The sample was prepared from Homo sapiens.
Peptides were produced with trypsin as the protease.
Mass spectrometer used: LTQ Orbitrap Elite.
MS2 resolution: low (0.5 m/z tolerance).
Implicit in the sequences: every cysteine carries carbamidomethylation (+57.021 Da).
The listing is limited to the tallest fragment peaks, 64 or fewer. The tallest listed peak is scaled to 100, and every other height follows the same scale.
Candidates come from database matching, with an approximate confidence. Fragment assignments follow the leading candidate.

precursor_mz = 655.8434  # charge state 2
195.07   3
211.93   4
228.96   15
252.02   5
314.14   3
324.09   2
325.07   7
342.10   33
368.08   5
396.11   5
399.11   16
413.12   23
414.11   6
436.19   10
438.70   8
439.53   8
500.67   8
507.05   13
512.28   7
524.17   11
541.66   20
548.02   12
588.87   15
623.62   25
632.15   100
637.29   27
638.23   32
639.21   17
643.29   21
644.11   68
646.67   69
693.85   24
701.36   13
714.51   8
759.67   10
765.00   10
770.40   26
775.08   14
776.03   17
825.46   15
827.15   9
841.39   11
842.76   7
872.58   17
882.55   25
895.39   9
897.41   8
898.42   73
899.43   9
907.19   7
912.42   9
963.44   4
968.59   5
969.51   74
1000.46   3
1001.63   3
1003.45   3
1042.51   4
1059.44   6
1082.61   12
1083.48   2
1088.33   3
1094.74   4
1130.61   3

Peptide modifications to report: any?
Yes. The peptide carries the following: a heavy SILAC label on R12.

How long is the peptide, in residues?
A total of 12 residues.

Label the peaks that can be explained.
211.93 b2-NH3, 228.96 b2, 252.02 y2, 314.14 a3, 324.09 b3-H2O, 325.07 b3-NH3, 342.10 b3, 396.11 b4-NH3, 399.11 y3, 413.12 b4, 414.11 b4 isotope, 512.28 y4, 524.17 b6-NH3, 541.66 y10 2+, 646.67 parent-H2O 2+, 770.40 y6, 841.39 y7, 895.39 b9-NH3, 898.42 y8, 899.43 y8 isotope, 912.42 b9, 969.51 y9, 1042.51 b10-NH3, 1059.44 b10, 1082.61 y10, 1083.48 y10 isotope, 1130.61 b11

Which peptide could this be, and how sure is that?
NNLAGAEELFAR(+6), confident, 99%

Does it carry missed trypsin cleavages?
Missed sites: 0.

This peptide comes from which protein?
Clathrin heavy chain 1 (CLTC, Q00610), residues 355 to 366.

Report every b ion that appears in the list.
b2, b3, b4, b9, b10 and b11.

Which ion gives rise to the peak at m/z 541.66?
Ion: y10 2+. m/z: 541.66. Corresponds to the last 10 residues (LAGAEELFAR), charge 2+.